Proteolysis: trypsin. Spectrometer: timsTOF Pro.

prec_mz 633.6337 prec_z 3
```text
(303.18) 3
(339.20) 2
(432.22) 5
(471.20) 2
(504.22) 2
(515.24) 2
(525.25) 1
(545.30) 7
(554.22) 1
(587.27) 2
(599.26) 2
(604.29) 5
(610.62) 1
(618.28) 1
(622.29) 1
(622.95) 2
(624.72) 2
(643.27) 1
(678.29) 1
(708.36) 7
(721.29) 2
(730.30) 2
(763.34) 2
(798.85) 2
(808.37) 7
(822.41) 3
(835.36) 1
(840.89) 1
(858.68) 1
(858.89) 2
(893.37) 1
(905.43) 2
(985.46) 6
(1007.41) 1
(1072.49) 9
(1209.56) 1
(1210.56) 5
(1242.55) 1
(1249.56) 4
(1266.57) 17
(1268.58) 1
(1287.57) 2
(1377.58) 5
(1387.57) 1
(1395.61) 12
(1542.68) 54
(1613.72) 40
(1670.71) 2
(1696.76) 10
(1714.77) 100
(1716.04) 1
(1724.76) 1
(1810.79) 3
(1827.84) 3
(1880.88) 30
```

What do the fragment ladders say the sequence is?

Neutral mass 1897.879 Da (precursor m/z 633.6337, 3+).

With water plus a proton (19.018) as the starting point, the y ladder from the C-terminus reads:
y ion 303.18: +284.16 = a gap consistent with Q + R
y ion 432.22: +129.04 = E
y ion 545.30: +113.08 = L/I
y ion 708.36: +163.06 = Y
y ion 822.41: +114.05 = N
y ion 985.46: +163.05 = Y
y ion 1072.49: +87.03 = S
y ion 1209.56: +137.07 = H
y ion 1266.57: +57.01 = G
y ion 1395.61: +129.04 = E
y ion 1542.68: +147.07 = F
y ion 1613.72: +71.04 = A
y ion 1714.77: +101.05 = T
y ion 1827.84: +113.07 = L/I
From: last y ion; to: whole peptide (MH+); difference: 71.05 = A

These singly charged ions give only part of the sequence: ALTAFEGHSYNYLE(284.16 Da). L stands for leucine or isoleucine, which have the same mass.

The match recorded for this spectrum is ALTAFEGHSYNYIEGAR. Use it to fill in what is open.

284.16 = GAR (calculated 284.160)
The whole peptide comes to 1897.896 Da, against 1897.879 measured.

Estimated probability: 0.99
Peak identities: 303.18 [y3], 432.22 [y4], 545.30 [y5], 708.36 [y6], 822.41 [y7], 985.46 [y8], 1072.49 [y9], 1209.56 [y10], 1266.57 [y11], 1395.61 [y12], 1542.68 [y13], 1613.72 [y14], 1714.77 [y15], 1827.84 [y16], 1724.76 [b16], 1249.56 [y11-NH3], 1377.58 [y12-H2O], 763.34 [y13-NH3++], 798.85 [y14-NH3++], 1696.76 [y15-H2O], 1810.79 [y16-NH3], 905.43 [y16-H2O++], 339.20 [b4-H2O], 587.27 [b11-H2O++]